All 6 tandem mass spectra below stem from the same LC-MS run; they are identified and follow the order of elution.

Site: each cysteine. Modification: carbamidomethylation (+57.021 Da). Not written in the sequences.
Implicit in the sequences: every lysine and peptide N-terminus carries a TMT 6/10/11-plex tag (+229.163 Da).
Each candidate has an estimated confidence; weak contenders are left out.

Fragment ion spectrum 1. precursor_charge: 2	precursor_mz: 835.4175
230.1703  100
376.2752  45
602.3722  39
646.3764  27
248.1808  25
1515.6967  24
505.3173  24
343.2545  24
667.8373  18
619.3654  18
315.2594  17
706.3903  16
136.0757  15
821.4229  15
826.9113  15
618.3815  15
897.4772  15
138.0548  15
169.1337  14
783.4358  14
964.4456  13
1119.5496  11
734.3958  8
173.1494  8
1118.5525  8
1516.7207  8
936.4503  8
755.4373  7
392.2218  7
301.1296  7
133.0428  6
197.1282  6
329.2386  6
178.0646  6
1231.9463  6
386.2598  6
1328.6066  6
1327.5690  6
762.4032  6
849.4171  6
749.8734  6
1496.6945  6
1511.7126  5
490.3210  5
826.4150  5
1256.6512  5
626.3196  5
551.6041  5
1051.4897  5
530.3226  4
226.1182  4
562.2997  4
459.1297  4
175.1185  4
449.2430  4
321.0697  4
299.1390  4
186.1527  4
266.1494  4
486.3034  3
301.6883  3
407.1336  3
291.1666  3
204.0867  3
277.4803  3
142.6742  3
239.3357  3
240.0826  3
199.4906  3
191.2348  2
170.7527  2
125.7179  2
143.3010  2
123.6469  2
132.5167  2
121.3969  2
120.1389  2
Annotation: 376.2752 [y1] | 505.3173 [y2] | 706.3903 [y4] | 821.4229 [y5] | 936.4503 [y6] | 1327.5690 [y9] | 343.2545 [b1] | 490.3210 [b2] | 619.3654 [b3] | 734.3958 [b4] | 849.4171 [b5] | 964.4456 [b6] | 1051.4897 [b7] | 315.2594 [a1] | 826.4150 [precursor-18^2] | 826.9113 [precursor-17^2] | 230.1703 [intact tag]
Suggested sequence: LFEDDDSNEK - very high
Bonds covered: 9 of 9 | Observed mass: 1668.820 Da | Residues whose order the peaks leave open: none

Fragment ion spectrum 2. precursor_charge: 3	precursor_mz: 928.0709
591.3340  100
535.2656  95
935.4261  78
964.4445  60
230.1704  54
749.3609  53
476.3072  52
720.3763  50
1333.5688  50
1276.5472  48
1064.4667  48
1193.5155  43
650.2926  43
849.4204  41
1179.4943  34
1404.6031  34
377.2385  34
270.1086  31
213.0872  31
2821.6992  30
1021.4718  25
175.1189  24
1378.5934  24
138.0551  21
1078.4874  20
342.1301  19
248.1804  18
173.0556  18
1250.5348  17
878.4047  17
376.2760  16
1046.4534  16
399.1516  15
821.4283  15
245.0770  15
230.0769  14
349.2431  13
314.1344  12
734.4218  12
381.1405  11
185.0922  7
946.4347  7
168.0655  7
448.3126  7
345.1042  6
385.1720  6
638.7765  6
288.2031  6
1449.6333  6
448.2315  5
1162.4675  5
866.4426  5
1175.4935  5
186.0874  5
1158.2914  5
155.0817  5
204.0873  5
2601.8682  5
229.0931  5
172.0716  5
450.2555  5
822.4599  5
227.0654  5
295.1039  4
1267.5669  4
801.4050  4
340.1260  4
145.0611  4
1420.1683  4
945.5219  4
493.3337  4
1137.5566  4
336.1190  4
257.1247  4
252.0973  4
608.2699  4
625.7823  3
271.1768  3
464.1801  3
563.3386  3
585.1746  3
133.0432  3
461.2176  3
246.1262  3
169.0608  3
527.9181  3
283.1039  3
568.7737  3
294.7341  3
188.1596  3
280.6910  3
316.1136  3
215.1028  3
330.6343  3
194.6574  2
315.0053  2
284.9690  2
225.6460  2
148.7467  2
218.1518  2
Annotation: 175.1189 [y1] | 288.2031 [y2] | 448.2315 [y3] | 535.2656 [y4] | 650.2926 [y5] | 749.3609 [y6] | 878.4047 [y7] | 935.4261 [y8] | 1064.4667 [y9] | 1179.4943 [y10] | 1276.5472 [y11] | 638.7765 [y11^2] | 1333.5688 [y12] | 1404.6031 [y13] | 377.2385 [b1] | 476.3072 [b2] | 591.3340 [b3] | 720.3763 [b4] | 849.4204 [b5] | 964.4445 [b6] | 1021.4718 [b7] | 1078.4874 [b8] | 1193.5155 [b9] | 1250.5348 [b10] | 1378.5934 [b11] | 1449.6333 [b12] | 271.1768 [y2-17] | 1046.4534 [y9-18] | 1162.4675 [y10-17] | 946.4347 [b6-18] | 349.2431 [a1] | 448.3126 [a2] | 563.3386 [a3] | 821.4283 [a5] | 145.0611 [internal-DG-28] | 155.0817 [internal-GP] | 173.0556 [internal-DG] | 185.0922 [internal-PD-28] | 186.0874 [internal-GQ] | 213.0872 [internal-PD] | 215.1028 [internal-VD] | 227.0654 [internal-DE-18] | 230.0769 [internal-DGG] | 245.0770 [internal-DE] | 257.1247 [internal-GQA] | 270.1086 [internal-GPD] | 316.1136 [internal-EGE] | 342.1301 [internal-PDE] | 345.1042 [internal-DGGD] | 399.1516 [internal-GPDE] | 133.0432 [immonium C(cam)] | 230.1704 [intact tag]
Suggested sequence: FVDEEDGGDGQAGPDEGEVDSCLR - very high
Bonds covered: 23 of 23 | Observed mass: 2781.191 Da | Residues whose order the peaks leave open: none

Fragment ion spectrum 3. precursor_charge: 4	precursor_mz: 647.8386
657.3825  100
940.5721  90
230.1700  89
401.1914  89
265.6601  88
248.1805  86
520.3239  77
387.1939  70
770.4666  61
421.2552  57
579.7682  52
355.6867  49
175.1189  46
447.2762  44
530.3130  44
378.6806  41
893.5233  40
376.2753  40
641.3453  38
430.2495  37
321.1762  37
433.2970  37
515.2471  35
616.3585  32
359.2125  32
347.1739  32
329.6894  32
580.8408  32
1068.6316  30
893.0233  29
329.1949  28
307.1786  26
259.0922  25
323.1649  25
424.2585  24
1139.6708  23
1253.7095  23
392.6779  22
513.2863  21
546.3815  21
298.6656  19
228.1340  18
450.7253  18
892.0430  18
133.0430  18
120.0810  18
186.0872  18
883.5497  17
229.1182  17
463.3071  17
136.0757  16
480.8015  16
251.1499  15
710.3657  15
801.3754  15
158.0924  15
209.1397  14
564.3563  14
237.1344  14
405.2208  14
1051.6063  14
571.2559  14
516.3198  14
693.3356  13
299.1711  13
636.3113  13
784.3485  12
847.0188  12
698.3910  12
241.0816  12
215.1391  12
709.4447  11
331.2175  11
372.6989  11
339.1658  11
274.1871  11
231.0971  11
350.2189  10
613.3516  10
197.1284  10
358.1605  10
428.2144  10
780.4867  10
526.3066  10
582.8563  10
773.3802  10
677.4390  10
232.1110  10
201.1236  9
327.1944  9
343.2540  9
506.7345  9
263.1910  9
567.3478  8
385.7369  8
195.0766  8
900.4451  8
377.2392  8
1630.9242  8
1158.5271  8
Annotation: 175.1189 [y1] | 274.1871 [y2] | 421.2552 [y3] | 520.3239 [y4] | 657.3825 [y5] | 329.1949 [y5^2] | 770.4666 [y6] | 385.7369 [y6^2] | 883.5497 [y7] | 940.5721 [y8] | 1068.6316 [y9] | 1139.6708 [y10] | 1253.7095 [y11] | 359.2125 [b1] | 430.2495 [b2] | 158.0924 [y1-17] | 1051.6063 [y9-17] | 526.3066 [y9-17^2] | 513.2863 [b3-64] | 641.3453 [b4-64] | 801.3754 [b5-64] | 900.4451 [b6-64] | 1158.5271 [b8-64] | 331.2175 [a1] | 299.1711 [internal-LNA] | 350.2189 [internal-LHV] | 358.1605 [internal-VEE] | 428.2144 [internal-ELNA] | 120.0810 [immonium F] | 133.0430 [immonium C(cam)] | 230.1700 [intact tag]
Suggested sequence: EAM[+15.9949]QCVEELNAQGLLHVFVR - high
Bonds covered: 13 of 19 | Observed mass: 2587.325 Da | Residues whose order the peaks leave open: M3-L9

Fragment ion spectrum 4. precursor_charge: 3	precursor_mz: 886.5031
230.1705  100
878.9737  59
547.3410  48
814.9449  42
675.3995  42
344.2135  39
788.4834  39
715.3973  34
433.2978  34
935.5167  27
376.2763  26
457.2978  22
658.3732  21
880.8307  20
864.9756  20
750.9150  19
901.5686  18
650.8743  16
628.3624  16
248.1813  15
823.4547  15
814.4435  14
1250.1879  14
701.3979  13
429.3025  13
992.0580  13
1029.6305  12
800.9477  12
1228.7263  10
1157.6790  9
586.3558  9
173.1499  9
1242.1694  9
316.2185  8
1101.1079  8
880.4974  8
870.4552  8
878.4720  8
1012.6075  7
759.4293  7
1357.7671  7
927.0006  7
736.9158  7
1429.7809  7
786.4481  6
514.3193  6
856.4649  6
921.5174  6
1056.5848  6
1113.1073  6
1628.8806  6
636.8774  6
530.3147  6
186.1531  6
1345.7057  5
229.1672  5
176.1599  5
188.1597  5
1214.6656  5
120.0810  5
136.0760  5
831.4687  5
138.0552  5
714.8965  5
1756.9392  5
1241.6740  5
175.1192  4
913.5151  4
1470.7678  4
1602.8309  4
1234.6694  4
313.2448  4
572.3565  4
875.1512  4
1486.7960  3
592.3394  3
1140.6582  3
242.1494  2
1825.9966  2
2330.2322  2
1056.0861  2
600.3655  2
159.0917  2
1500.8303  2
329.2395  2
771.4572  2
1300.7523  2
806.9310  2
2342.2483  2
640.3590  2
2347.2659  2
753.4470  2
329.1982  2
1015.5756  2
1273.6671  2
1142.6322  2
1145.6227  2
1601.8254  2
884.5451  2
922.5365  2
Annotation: 376.2763 [y1] | 433.2978 [y2] | 547.3410 [y3] | 675.3995 [y4] | 788.4834 [y5] | 901.5686 [y6] | 1029.6305 [y7] | 1157.6790 [y8] | 1228.7263 [y9] | 1357.7671 [y10] | 1486.7960 [y11] | 922.5365 [y12^2] | 1015.5756 [y13^2] | 1101.1079 [y15^2] | 344.2135 [b1] | 457.2978 [b2] | 514.3193 [b3] | 628.3624 [b4] | 814.4435 [b5] | 586.3558 [b6^2] | 1300.7523 [b7] | 650.8743 [b7^2] | 1429.7809 [b8] | 715.3973 [b8^2] | 1500.8303 [b9] | 750.9150 [b9^2] | 1628.8806 [b10] | 814.9449 [b10^2] | 1756.9392 [b11] | 878.9737 [b11^2] | 935.5167 [b12^2] | 992.0580 [b13^2] | 1056.0861 [b14^2] | 1113.1073 [b15^2] | 530.3147 [y3-17] | 658.3732 [y4-17] | 771.4572 [y5-17] | 884.5451 [y6-17] | 1012.6075 [y7-17] | 1140.6582 [y8-17] | 870.4552 [b11-17^2] | 927.0006 [b12-17^2] | 316.2185 [a1] | 429.3025 [a2] | 600.3655 [a4] | 786.4481 [a5] | 880.4974 [precursor-18^3] | 880.8307 [precursor-17^3] | 242.1494 [internal-QL] | 159.0917 [immonium W] | 230.1705 [intact tag] | 1056.5848 [b14^2+i]
Suggested sequence: NLGNWKEEAQQLLQNGK - very high
Bonds covered: 16 of 16 | Observed mass: 2656.487 Da | Residues whose order the peaks leave open: none

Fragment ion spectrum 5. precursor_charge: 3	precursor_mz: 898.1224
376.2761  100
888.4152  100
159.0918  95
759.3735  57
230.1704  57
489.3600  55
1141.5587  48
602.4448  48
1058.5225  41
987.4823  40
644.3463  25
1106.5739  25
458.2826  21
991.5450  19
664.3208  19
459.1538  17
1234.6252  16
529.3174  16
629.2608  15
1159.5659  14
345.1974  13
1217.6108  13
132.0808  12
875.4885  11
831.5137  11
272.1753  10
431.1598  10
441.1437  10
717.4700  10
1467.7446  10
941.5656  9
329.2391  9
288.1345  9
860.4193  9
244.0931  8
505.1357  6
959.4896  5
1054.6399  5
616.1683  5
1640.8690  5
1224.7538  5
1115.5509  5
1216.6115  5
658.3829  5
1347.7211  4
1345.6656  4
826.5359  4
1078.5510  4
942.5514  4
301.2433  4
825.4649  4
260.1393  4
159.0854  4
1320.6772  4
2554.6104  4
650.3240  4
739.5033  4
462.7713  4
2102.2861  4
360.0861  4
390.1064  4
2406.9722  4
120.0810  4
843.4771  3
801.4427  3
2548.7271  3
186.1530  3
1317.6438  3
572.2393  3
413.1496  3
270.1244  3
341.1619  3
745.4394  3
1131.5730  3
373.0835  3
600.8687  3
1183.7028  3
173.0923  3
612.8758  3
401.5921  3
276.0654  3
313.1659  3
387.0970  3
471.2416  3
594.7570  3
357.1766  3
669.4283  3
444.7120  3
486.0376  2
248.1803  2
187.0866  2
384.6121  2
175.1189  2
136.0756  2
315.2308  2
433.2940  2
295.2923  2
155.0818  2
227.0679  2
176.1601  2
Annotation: 376.2761 [y1] | 489.3600 [y2] | 602.4448 [y3] | 717.4700 [y4] | 831.5137 [y5] | 991.5450 [y6] | 1106.5739 [y7] | 1234.6252 [y8] | 1347.7211 [y9] | 345.1974 [b1] | 458.2826 [b2] | 529.3174 [b3] | 644.3463 [b4] | 759.3735 [b5] | 888.4152 [b6] | 987.4823 [b7] | 1058.5225 [b8] | 1159.5659 [b9] | 1216.6115 [y8-18] | 1217.6108 [y8-17] | 1141.5587 [b9-18] | 860.4193 [a6] | 959.4896 [a7] | 1131.5730 [a9] | 155.0818 [internal-AT-18] | 173.0923 [internal-AT] | 244.0931 [internal-QD] | 260.1393 [internal-TW-28] | 270.1244 [internal-TW-18] | 276.0654 [internal-DC] | 288.1345 [internal-TW] | 357.1766 [internal-IQD] | 390.1064 [internal-DCN] | 505.1357 [internal-DCND] | 159.0918 [immonium W] | 230.1704 [intact tag]
Suggested sequence: DIADDEVATWIQDCNDLLK - very high
Bonds covered: 18 of 18 | Observed mass: 2691.345 Da | Residues whose order the peaks leave open: none

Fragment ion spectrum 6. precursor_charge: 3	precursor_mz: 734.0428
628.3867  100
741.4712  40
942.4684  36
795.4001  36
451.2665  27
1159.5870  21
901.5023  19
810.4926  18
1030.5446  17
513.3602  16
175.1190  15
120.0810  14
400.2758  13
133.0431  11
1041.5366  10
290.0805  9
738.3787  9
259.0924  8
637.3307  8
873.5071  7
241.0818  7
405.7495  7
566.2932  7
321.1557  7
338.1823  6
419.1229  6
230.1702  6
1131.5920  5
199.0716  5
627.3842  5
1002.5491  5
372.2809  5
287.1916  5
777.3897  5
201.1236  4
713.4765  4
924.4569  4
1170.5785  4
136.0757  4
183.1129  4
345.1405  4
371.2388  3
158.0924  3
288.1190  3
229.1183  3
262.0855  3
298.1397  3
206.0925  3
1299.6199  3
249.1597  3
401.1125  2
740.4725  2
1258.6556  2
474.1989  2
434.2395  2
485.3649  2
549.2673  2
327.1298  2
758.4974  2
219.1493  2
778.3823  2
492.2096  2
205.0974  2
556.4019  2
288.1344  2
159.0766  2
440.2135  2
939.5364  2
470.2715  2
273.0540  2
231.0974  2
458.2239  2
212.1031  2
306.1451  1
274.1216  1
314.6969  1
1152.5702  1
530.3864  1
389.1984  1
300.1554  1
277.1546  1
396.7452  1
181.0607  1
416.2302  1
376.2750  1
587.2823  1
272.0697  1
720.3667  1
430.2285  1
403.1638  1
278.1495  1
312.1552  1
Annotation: 175.1190 [y1] | 338.1823 [y2] | 451.2665 [y3] | 566.2932 [y4] | 637.3307 [y5] | 738.3787 [y6] | 795.4001 [y7] | 942.4684 [y8] | 1041.5366 [y9] | 1170.5785 [y10] | 1299.6199 [y11] | 287.1916 [b1] | 400.2758 [b2] | 513.3602 [b3] | 628.3867 [b4] | 741.4712 [b5] | 901.5023 [b6] | 1030.5446 [b7] | 1159.5870 [b8] | 1258.6556 [b9] | 158.0924 [y1-17] | 321.1557 [y2-17] | 434.2395 [y3-17] | 549.2673 [y4-17] | 720.3667 [y6-18] | 777.3897 [y7-18] | 389.1984 [y7-18^2] | 924.4569 [y8-18] | 1152.5702 [y10-18] | 372.2809 [a2] | 485.3649 [a3] | 713.4765 [a5] | 873.5071 [a6] | 1002.5491 [a7] | 1131.5920 [a8] | 159.0766 [internal-GT] | 201.1236 [internal-LD-28] | 205.0974 [internal-FG] | 229.1183 [internal-LD] | 231.0974 [internal-EE-28] | 241.0818 [internal-EE-18] | 249.1597 [internal-LY-28] | 259.0924 [internal-EE] | 262.0855 [internal-CE-28] | 272.0697 [internal-CE-18] | 274.1216 [internal-LC] | 277.1546 [internal-LY] | 288.1190 [internal-TAD] | 288.1344 [internal-FGT-18] | 290.0805 [internal-CE] | 300.1554 [internal-ADL] | 306.1451 [internal-FGT] | 345.1405 [internal-GTAD] | 401.1125 [internal-CEE-18] | 403.1638 [internal-LCE] | 419.1229 [internal-CEE] | 120.0810 [immonium F] | 133.0431 [immonium C(cam)] | 136.0757 [immonium Y] | 230.1702 [intact tag]
Suggested sequence: GLLDLCEEVFGTADLYR - very high
Bonds covered: 16 of 16 | Observed mass: 2199.107 Da | Residues whose order the peaks leave open: none

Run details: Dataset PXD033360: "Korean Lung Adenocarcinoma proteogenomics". The specimen is from Homo sapiens. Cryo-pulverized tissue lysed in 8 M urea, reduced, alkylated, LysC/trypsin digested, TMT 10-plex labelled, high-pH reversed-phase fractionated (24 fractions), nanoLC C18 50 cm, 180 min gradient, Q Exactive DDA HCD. Recorded for this sample: material: lung tissue; clinical group: never-smoker lung adenocarcinoma without EGFR or ALK alteration; extract: tryptic peptides, high-pH reversed-phase fraction, global proteome; fraction: 20. The protease here was trypsin. MS instrument: Q Exactive | fragmentation: HCD.